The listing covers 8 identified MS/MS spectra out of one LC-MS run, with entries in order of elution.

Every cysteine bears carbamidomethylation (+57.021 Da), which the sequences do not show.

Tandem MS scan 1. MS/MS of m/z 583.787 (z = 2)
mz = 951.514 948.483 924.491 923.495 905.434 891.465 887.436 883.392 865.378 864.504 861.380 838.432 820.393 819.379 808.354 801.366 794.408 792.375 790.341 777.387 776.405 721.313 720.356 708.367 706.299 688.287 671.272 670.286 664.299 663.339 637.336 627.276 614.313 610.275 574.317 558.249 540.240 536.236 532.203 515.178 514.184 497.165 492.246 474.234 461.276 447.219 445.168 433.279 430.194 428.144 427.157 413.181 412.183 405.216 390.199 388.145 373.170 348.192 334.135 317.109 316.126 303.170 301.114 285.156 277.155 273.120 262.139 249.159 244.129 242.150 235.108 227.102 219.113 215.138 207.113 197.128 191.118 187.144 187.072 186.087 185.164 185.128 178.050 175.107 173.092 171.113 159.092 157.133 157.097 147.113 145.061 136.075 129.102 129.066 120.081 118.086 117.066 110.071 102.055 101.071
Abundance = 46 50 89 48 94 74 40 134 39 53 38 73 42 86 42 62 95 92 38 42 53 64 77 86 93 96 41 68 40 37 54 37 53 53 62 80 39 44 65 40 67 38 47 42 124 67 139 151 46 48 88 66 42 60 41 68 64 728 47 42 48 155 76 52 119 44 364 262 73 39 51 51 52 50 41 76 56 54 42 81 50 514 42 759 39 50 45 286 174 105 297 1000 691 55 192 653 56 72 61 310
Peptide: IAYIGSDGQSGV
ID confidence: 99%
Cleavages seen: 8 of 11; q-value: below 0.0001; Neutral mass: 1165.559 Da
Fragment matches:
| m/z | ion |
|---|---|
| 118.086 | y1 +V |
| 175.107 | y2 +G |
| 262.139 | y3 +S |
| 390.199 | y4 +Q |
| 447.219 | y5 +G |
| 706.299 | y8 +GSD |
| 819.379 | y9 +I |
| 185.128 | b2 +IA |
| 348.192 | b3 +Y |
| 461.276 | b4 +I |
| 720.356 | b7 +GSD |
| 905.434 | b9 +GQ |
| 157.097 | y2-H2O |
| 244.129 | y3-H2O |
| 373.170 | y4-NH3 |
| 430.194 | y5-NH3 |
| 688.287 | y8-H2O |
| 801.366 | y9-H2O |
| 157.133 | a2 |
| 433.279 | a4 |
| 117.066 | internal-GS-CO |
| 145.061 | internal-GS |
| 171.113 | internal-IG |
| 186.087 | internal-GQ |
| 207.113 | internal-AY-CO |
| 235.108 | internal-AY |
| 249.159 | internal-YI-CO |
| 273.120 | internal-GQS |
| 277.155 | internal-YI |
| 301.114 | internal-DGQ |
| 317.109 | internal-GSDG |
| 388.145 | internal-SDGQ |
| 101.071 | imm Q |
| 136.075 | imm Y |

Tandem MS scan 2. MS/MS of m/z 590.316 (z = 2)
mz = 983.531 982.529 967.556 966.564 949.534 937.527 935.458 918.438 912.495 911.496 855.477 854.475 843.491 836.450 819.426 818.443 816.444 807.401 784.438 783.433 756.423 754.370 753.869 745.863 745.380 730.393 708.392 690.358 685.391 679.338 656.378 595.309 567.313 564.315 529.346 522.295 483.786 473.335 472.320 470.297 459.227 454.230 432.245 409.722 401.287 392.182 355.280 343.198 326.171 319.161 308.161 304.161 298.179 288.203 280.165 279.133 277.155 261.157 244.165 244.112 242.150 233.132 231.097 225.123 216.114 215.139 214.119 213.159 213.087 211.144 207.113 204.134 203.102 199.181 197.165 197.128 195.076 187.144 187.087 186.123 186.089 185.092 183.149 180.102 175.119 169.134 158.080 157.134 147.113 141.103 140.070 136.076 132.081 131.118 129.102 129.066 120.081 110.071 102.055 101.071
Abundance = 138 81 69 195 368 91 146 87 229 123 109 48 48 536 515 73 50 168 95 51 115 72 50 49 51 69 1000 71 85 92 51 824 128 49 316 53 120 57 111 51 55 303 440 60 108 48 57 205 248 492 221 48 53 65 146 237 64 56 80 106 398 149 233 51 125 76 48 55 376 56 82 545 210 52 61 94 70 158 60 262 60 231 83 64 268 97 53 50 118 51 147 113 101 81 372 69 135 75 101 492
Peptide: ETLQLYLDGK
ID confidence: 99%
Cleavages seen: 8 of 9; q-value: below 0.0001; Neutral mass: 1178.617 Da
Fragment matches:
| m/z | ion |
|---|---|
| 147.113 | y1 +K |
| 204.134 | y2 +G |
| 319.161 | y3 +D |
| 432.245 | y4 +L |
| 595.309 | y5 +Y |
| 708.392 | y6 +L |
| 836.450 | y7 +Q |
| 949.534 | y8 +L |
| 231.097 | b2 +ET |
| 129.102 | y1-H2O |
| 186.123 | y2-H2O |
| 818.443 | y7-H2O |
| 819.426 | y7-NH3 |
| 409.722 | y7-H2O 2+ |
| 213.087 | b2-H2O |
| 326.171 | b3-H2O |
| 454.230 | b4-H2O |
| 567.313 | b5-H2O |
| 102.055 | a1 |
| 203.102 | a2 |
| 187.144 | internal-TL-CO |
| 197.128 | internal-TL-H2O |
| 215.139 | internal-TL |
| 242.150 | internal-LQ |
| 277.155 | internal-LY |
| 343.198 | internal-TLQ |
| 392.182 | internal-YLD |
| 101.071 | imm Q |
| 136.076 | imm Y |
Probably co-isolated: GWQQDFLER, 2+, precursor 589.78. Ions: y1 175.119, y2 304.161, y4 564.315, y5 679.338, y6 807.401, y7 935.458

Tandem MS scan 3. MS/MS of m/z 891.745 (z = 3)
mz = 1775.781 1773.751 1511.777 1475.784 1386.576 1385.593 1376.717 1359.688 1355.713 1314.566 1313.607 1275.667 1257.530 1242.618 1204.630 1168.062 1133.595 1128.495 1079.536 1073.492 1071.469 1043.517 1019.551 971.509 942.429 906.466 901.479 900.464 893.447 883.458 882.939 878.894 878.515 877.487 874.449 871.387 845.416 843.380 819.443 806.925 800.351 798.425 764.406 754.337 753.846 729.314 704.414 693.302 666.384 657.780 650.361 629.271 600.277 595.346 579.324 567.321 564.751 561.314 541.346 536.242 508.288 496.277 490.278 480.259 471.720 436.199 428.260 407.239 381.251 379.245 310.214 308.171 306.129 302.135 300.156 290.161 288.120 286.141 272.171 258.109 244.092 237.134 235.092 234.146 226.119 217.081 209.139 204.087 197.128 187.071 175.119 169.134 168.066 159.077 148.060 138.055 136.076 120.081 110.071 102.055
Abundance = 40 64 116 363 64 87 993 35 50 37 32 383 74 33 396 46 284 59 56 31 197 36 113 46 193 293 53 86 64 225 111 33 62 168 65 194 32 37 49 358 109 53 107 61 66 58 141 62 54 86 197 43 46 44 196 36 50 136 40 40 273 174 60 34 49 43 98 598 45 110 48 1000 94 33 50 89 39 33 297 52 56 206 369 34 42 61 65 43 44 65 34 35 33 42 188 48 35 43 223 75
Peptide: RGAEGEEAAAEGEGASTEAPVLADVASE
ID confidence: 99%
Cleavages seen: 15 of 27; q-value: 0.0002; Protein's organism: Rhizobium johnstonii; Neutral mass: 2672.213 Da
Fragment matches:
| m/z | ion |
|---|---|
| 148.060 | y1 +E |
| 235.092 | y2 +S |
| 306.129 | y3 +A |
| 900.464 | y9 |
| 971.509 | y10 +A |
| 1359.688 | y14 |
| 600.277 | b6 |
| 729.314 | b7 +E |
| 800.351 | b8 +A |
| 871.387 | b9 +A |
| 436.199 | b9 2+ |
| 942.429 | b10 +A |
| 471.720 | b10 2+ |
| 1071.469 | b11 +E |
| 536.242 | b11 2+ |
| 1128.495 | b12 +G |
| 564.751 | b12 2+ |
| 1257.530 | b13 +E |
| 629.271 | b13 2+ |
| 1314.566 | b14 +G |
| 657.780 | b14 2+ |
| 1385.593 | b15 +A |
| 693.302 | b15 2+ |
| 1773.751 | b19 |
| 217.081 | y2-H2O |
| 288.120 | y3-H2O |
| 102.055 | imm E |
Probably co-isolated: AVHVTAANISDYLGVPR, 2+, precursor 891.98. Ions: y1 175.119, y2 272.171, b3 308.171, b4 407.239, y4 428.260, b5 508.288, y5 541.346, b6 579.324, b7 650.361, y6 704.414, b8 764.406, b9 877.487, y8 906.466, y9 1019.551, y10 1133.595, y11 1204.630, b12 1242.618, y12 1275.667, y13 1376.717, y14 1475.784, b15 1511.777

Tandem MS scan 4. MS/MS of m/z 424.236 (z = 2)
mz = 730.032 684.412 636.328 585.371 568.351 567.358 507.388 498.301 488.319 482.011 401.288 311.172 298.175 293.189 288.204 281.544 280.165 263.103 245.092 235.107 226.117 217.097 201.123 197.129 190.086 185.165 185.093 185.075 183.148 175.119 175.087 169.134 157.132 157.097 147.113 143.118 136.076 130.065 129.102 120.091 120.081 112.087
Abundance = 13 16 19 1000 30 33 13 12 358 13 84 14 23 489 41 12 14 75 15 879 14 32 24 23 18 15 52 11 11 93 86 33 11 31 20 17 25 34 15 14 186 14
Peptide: DFPSLLR
ID confidence: 98%
Cleavages seen: 5 of 6; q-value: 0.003; Neutral mass: 846.457 Da
Fragment matches:
| m/z | ion |
|---|---|
| 175.119 | y1 +R |
| 288.204 | y2 +L |
| 401.288 | y3 +L |
| 488.319 | y4 +S |
| 585.371 | y5 +P |
| 293.189 | y5 2+ |
| 263.103 | b2 +DF |
| 567.358 | y5-H2O |
| 568.351 | y5-NH3 |
| 245.092 | b2-H2O |
| 235.107 | a2 |
| 157.097 | internal-PS-CO |
| 185.093 | internal-PS |
| 201.123 | internal-SL |
| 280.165 | internal-PSL-H2O |
| 298.175 | internal-PSL |
| 112.087 | imm R-NH3 |
| 120.081 | imm F |

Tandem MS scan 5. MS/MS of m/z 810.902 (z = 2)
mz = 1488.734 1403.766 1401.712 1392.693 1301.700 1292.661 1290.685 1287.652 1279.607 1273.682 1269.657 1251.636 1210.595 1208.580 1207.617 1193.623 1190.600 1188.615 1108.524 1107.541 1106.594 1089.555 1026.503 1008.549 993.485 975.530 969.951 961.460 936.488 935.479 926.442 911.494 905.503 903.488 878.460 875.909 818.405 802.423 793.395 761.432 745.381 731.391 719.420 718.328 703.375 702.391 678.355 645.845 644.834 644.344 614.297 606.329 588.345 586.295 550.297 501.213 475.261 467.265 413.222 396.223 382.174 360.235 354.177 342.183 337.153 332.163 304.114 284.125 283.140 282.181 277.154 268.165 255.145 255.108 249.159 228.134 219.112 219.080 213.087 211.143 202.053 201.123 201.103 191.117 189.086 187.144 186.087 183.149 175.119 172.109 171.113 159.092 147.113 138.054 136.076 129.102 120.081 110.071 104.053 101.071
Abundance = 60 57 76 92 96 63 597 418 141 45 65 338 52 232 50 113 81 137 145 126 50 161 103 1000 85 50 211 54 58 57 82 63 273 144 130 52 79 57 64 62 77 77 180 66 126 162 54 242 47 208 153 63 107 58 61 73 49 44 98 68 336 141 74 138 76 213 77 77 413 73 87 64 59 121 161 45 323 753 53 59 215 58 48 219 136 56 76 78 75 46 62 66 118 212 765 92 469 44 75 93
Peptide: MPLATNDFSPIMQR
ID confidence: 90%
Cleavages seen: 10 of 13; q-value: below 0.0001; Neutral mass: 1619.789 Da
Fragment matches:
| m/z | ion |
|---|---|
| 175.119 | y1 +R |
| 644.344 | y5 |
| 731.391 | y6 +S |
| 878.460 | y7 +F |
| 993.485 | y8 +D |
| 1107.541 | y9 +N |
| 1208.580 | y10 +T |
| 1279.607 | y11 +A |
| 1392.693 | y12 +L |
| 745.381 | y13 2+ +P |
| 342.183 | b3 +MPL |
| 413.222 | b4 +A |
| 201.103 | a2 |
| 101.071 | imm Q |
| 104.053 | imm M |
| 120.081 | imm F |
Probably co-isolated: FAYLSTDFSNPTGETVDLDGRK, 3+, precursor 811.72. Ions: y1 147.113, b2 219.112, y3 360.235, b3 382.174, y4 475.261, y5 588.345, y6 703.375, y8 903.488, y10 1089.555, y11 1190.600, y12 1287.652, y14 1488.734

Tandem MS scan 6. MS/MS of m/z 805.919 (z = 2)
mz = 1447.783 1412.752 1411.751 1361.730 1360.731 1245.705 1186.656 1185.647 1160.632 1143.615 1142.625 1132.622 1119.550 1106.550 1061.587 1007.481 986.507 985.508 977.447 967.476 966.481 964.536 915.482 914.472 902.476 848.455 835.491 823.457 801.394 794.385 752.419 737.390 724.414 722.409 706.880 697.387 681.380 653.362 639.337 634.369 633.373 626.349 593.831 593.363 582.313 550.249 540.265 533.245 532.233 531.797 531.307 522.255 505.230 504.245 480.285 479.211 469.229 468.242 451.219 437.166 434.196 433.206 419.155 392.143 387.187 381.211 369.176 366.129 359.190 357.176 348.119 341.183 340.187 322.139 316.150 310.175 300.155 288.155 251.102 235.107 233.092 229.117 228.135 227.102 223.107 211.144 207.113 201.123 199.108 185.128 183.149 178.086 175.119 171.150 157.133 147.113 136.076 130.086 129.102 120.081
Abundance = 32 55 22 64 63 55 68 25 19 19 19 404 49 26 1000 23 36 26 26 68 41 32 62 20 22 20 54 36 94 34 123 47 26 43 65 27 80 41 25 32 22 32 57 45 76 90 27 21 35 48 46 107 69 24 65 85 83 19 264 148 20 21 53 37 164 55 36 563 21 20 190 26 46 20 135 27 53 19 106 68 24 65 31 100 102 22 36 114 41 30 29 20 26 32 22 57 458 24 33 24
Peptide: YSDIAPELEIVAYK
ID confidence: 99%
Cleavages seen: 13 of 13; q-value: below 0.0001; Protein's organism: Rhizobium johnstonii; Neutral mass: 1609.823 Da
Fragment matches:
| m/z | ion |
|---|---|
| 147.113 | y1 +K |
| 310.175 | y2 +Y |
| 381.211 | y3 +A |
| 480.285 | y4 +V |
| 593.363 | y5 +I |
| 722.409 | y6 +E |
| 835.491 | y7 +L |
| 964.536 | y8 +E |
| 1061.587 | y9 +P |
| 1132.622 | y10 +A |
| 1245.705 | y11 +I |
| 1360.731 | y12 +D |
| 1447.783 | y13 +S |
| 251.102 | b2 +YS |
| 366.129 | b3 +D |
| 479.211 | b4 +I |
| 550.249 | b5 +A |
| 129.102 | y1-H2O |
| 130.086 | y1-NH3 |
| 233.092 | b2-H2O |
| 348.119 | b3-H2O |
| 532.233 | b5-H2O |
| 223.107 | a2 |
| 451.219 | a4 |
| 522.255 | a5 |
| 157.133 | internal-IA-CO |
| 185.128 | internal-IA |
| 199.108 | internal-PE-CO |
| 201.123 | internal-DI-CO |
| 207.113 | internal-AY-CO |
| 227.102 | internal-PE |
| 229.117 | internal-DI |
| 235.107 | internal-AY |
| 300.155 | internal-DIA |
| 316.150 | internal-SDI |
| 340.187 | internal-PEL |
| 387.187 | internal-SDIA |
| 469.229 | internal-PELE |
| 582.313 | internal-PELEI |
| 681.380 | internal-PELEIV |
| 136.076 | imm Y |
| 1361.730 | y12 iso1 |

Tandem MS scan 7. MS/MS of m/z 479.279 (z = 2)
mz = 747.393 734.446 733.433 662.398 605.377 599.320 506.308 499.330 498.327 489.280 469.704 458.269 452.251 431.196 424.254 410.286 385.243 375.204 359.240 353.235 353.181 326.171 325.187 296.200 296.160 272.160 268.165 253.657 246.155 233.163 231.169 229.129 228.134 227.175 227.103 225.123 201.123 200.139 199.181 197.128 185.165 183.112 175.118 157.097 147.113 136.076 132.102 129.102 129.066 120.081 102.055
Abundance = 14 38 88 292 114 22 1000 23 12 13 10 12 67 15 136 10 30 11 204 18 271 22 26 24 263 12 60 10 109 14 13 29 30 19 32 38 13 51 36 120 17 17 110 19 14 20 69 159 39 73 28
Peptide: (-17.03)-QLAGVFLAR
ID confidence: 99%
Cleavages seen: 7 of 8; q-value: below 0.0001; Neutral mass: 956.543 Da
Fragment matches:
| m/z | ion |
|---|---|
| 175.118 | y1 +R |
| 246.155 | y2 +A |
| 359.240 | y3 +L |
| 506.308 | y4 +F |
| 253.657 | y4 2+ |
| 605.377 | y5 +V |
| 662.398 | y6 +G |
| 733.433 | y7 +A |
| 225.123 | b2 +(-17.03)-QL |
| 296.160 | b3 +A |
| 353.181 | b4 +G |
| 452.251 | b5 +V |
| 599.320 | b6 +F |
| 229.129 | y2-NH3 |
| 489.280 | y4-NH3 |
| 197.128 | a2 |
| 268.165 | a3 |
| 325.187 | a4 |
| 424.254 | a5 |
| 129.066 | internal-AG |
| 129.102 | internal-GV-CO |
| 157.097 | internal-GV |
| 228.134 | internal-AGV |
| 375.204 | internal-AGVF |
| 120.081 | imm F |

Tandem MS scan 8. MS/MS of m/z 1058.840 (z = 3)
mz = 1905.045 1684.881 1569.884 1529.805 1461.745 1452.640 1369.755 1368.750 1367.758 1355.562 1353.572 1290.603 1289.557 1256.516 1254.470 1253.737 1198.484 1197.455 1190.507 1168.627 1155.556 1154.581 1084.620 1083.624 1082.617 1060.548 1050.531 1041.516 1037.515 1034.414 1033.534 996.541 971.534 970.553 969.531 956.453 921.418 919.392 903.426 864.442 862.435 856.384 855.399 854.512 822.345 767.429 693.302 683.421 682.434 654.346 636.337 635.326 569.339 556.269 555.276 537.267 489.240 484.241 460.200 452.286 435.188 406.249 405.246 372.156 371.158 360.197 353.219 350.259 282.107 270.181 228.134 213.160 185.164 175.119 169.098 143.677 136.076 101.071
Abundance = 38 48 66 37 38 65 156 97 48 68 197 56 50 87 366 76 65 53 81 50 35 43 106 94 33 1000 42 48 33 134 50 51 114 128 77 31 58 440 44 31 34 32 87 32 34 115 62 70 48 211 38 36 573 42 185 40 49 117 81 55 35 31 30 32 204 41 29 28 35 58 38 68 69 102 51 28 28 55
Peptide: DSPAIAVIQTLQDNGAQVVGYDPEGM(+15.99)ENAR
ID confidence: 99%
Cleavages seen: 15 of 29; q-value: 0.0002; Neutral mass: 3173.498 Da
Fragment matches:
| m/z | ion |
|---|---|
| 175.119 | y1 +R |
| 360.197 | y3 +NA |
| 489.240 | y4 +E |
| 693.302 | y6 +GM(+15.99) |
| 822.345 | y7 +E |
| 919.392 | y8 +P |
| 460.200 | y8 2+ |
| 1034.414 | y9 +D |
| 1353.572 | y12 +VGY |
| 1452.640 | y13 +V |
| 371.158 | b4 |
| 484.241 | b5 +I |
| 555.276 | b6 +A |
| 654.346 | b7 +V |
| 767.429 | b8 +I |
| 996.541 | b10 +QT |
| 855.399 | y8-CH4SO |
| 1190.507 | y11-CH4SO |
| 282.107 | b3-H2O |
| 537.267 | b6-H2O |
| 636.337 | b7-H2O |
| 353.219 | internal-PAIA |
| 435.188 | internal-VGYD |
| 452.286 | internal-PAIAV |
| 101.071 | imm Q |
| 136.076 | imm Y |
Probably co-isolated: VIGYNSLDGLIDATLPPSIR, 2+, precursor 1057.58. Ions: b2 213.160, b3 270.181, y5 569.339, y8 854.512, b8 862.435, y9 969.531, y10 1082.617, y13 1367.758

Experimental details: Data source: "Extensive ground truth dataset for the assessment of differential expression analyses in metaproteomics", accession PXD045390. Protease: trypsin. Data were collected with HCD fragmentation on Orbitrap Exploris 480.